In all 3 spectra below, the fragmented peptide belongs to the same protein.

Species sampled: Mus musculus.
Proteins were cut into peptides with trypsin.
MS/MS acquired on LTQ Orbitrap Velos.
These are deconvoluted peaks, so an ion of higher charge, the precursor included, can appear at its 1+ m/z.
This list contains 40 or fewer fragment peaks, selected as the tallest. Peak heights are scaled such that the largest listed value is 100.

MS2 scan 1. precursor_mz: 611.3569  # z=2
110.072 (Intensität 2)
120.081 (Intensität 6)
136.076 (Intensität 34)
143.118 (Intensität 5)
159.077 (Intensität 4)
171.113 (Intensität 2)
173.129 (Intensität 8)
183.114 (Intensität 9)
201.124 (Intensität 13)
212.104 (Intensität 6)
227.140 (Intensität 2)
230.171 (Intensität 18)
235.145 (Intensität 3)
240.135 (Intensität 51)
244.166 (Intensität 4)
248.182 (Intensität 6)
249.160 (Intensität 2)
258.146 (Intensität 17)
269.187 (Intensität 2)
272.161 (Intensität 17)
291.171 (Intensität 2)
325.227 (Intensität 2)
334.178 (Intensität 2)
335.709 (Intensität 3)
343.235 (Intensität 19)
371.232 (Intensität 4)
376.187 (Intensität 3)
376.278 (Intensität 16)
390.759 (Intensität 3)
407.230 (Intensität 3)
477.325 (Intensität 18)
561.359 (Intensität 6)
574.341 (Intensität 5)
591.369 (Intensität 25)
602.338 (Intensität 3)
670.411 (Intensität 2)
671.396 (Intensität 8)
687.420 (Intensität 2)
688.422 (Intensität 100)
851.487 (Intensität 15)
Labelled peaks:
Y immonium	136.08
int(GL-28)	143.12
int(TG)	159.08
int(GL)	171.11
a2	173.13
b2-18	183.11
b2	201.12
int(PN)	212.10
whole tag	230.17
b3-18	240.14
b3	258.15
int(TGL)	272.16
int(GLY)	334.18
y4-18^2	335.71
a4	343.24
b4	371.23
y1	376.28
y2	477.33
y3-17	574.34
y3	591.37
y4-18	670.41
y4-17	671.40
y4	688.42
y5	851.49
Likeliest peptide: VTGLYPNTK(tmt)
Reliability: 99%

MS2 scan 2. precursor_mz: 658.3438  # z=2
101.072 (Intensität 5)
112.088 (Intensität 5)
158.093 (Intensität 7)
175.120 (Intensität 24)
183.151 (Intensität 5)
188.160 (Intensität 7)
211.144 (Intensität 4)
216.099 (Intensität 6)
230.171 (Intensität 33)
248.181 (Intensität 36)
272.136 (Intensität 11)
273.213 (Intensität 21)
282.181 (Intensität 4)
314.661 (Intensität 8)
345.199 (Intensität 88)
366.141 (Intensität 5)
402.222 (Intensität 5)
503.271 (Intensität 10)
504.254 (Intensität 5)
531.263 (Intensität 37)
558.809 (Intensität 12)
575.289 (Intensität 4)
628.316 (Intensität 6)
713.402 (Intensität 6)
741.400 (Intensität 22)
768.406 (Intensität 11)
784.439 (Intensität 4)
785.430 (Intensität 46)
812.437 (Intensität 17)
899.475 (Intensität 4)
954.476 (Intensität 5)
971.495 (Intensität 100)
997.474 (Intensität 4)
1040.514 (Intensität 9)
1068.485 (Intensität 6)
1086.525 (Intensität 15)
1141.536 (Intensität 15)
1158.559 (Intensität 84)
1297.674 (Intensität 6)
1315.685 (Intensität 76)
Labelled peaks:
Q immonium	101.07
R-17 immonium	112.09
y1-17	158.09
y1	175.12
int(PL-28)	183.15
int(PL)	211.14
int(SQ)	216.10
whole tag	230.17
y2-17	272.14
int(PLA)	282.18
b1	345.20
b2	402.22
a3	503.27
y4	504.25
b3	531.26
y5	575.29
b4	628.32
a5	713.40
b5	741.40
y7-17	768.41
a6	784.44
y7	785.43
b6	812.44
b7	899.48
y9-17	954.48
y9	971.50
precursor	1315.69
Likeliest peptide: (tmt)-N(deam)GEPLASQNR
Reliability: 99%

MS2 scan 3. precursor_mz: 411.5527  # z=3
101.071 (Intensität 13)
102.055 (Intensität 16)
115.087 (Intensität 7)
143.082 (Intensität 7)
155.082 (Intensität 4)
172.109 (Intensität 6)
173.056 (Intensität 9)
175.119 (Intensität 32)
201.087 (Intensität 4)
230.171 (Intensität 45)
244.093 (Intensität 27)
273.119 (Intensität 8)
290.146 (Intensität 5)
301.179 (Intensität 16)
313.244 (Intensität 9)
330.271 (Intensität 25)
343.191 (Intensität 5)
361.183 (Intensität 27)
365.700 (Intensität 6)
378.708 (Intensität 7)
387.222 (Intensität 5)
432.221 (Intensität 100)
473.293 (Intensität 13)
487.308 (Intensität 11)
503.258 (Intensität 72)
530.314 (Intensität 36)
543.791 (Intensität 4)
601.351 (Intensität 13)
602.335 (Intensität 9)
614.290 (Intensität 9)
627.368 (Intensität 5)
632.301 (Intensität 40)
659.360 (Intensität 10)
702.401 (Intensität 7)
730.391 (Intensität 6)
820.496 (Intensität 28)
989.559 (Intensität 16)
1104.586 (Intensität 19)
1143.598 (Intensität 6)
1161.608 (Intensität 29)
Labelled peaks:
a2	101.07
E immonium	102.06
int(AA-28)	115.09
int(AA)	143.08
int(GD)	173.06
y1	175.12
int(EA)	201.09
whole tag	230.17
b3	244.09
y2-17	273.12
y2	290.15
b4^2	301.18
y3	361.18
b5^2	365.70
y4	432.22
int(DK(tmt))	473.29
int(K(tmt)E)	487.31
y5	503.26
int(GDK(tmt))	530.31
y8-18^2	543.79
b4	601.35
int(DK(tmt)E)	602.34
y6-18	614.29
y6	632.30
int(GDK(tmt)E)	659.36
a5	702.40
b5	730.39
y7	989.56
y8	1104.59
y9-18	1143.60
y9	1161.61
Likeliest peptide: AGDK(tmt)EAAADR
Reliability: 99%

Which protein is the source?
Contactin-2 (Cntn2, Q61330).

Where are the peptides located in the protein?
NGEPLASQNR (365-374), AGDKEAAADR (856-865), VTGLYPNTK (877-885).

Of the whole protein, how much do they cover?
3% of the sequence (29 out of 1040 residues).